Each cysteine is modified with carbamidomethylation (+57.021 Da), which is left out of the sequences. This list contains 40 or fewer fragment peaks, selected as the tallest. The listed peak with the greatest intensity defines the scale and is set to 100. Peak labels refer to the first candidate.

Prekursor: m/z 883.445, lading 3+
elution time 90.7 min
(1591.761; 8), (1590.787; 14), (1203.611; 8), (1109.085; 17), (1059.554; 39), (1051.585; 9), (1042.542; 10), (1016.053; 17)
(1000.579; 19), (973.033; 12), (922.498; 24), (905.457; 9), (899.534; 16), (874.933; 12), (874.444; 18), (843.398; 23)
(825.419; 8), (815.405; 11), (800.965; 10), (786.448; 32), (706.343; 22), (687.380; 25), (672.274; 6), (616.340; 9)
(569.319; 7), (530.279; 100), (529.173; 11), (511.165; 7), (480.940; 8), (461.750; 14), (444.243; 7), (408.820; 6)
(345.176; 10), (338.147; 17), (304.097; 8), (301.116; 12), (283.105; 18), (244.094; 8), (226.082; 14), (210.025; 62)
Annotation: 616.340 y6+; 687.380 y7+; 786.448 y8+; 899.534 y9+; 1000.579 y10+; 569.319 y11++; 800.965 y15++; 1016.053 y19++; 1051.585 y20++; 1109.085 y21++; 244.094 b2+; 301.116 b3+; 226.082 b2-H2O+; 283.105 b3-H2O+; 529.173 b5-H2O+; 304.097 internal GMD; 345.176 internal TTAA
Proposed peptide: ENGMDASVEDRPPLHTLVAPTTAAR
How sure: confident, 99%
Not ruled out: none
Calculated monoisotopic mass: 2647.3024 Da; Explained intensity: 35%; Bonds covered: 12 of 24; Protein match: Uncharacterized protein (LtaPh_1503300, A0A640KHI2); Position in protein: 702-726; Observed mass: 2647.313 Da

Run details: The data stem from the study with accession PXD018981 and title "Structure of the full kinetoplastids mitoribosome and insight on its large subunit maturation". Species listed for the study: Leishmania tarentolae and Trypanosoma cruzi cruzi. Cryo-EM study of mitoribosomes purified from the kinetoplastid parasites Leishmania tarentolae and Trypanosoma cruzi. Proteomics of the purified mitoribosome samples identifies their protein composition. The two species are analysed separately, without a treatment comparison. Proteolytic enzyme: trypsin. Tandem mass spectra were obtained on Q Exactive by means of HCD fragmentation.